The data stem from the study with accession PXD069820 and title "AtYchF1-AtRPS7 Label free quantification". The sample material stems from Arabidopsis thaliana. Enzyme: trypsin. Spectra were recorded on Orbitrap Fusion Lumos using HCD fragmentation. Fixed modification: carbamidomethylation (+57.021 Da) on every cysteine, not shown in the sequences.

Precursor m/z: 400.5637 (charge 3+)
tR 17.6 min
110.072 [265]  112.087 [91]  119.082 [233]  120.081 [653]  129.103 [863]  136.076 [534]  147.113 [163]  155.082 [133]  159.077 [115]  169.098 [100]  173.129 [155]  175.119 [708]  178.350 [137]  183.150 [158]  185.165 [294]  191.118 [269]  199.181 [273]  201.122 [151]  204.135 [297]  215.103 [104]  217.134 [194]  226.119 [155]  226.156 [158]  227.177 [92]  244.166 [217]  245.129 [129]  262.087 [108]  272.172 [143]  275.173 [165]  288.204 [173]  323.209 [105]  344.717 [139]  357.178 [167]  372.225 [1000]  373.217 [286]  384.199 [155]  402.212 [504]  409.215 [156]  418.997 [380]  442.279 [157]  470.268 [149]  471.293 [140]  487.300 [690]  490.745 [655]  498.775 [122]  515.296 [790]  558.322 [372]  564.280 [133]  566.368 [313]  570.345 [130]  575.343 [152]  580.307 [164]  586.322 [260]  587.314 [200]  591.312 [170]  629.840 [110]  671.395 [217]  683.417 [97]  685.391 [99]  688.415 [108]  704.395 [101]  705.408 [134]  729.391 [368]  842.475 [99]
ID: RTGSIVDVPAGK, 99%
Modifications: none
Formula: C51H90N16O17
Calculated mass: 1198.6670 Da
Share of listed intensity explained: 37%
Backbone bonds with an ion: 8 of 11
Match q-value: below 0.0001
Neutral mass: 1198.669 Da
Residues the ladder does not order: R1-S4
Peak identities:
- 147.113: y1
- 204.135: y2
- 275.173: y3
- 372.225: y4
- 471.293: y5
- 586.322: y6
- 685.391: y7
- 402.212: b4
- 515.296: b5
- 729.391: b7
- 498.775: b10²⁺
- 129.103: y1-H2O
- 384.199: b4-H2O
- 487.300: a5
- 226.119: internal PAG
- 112.087: imm(R-NH3)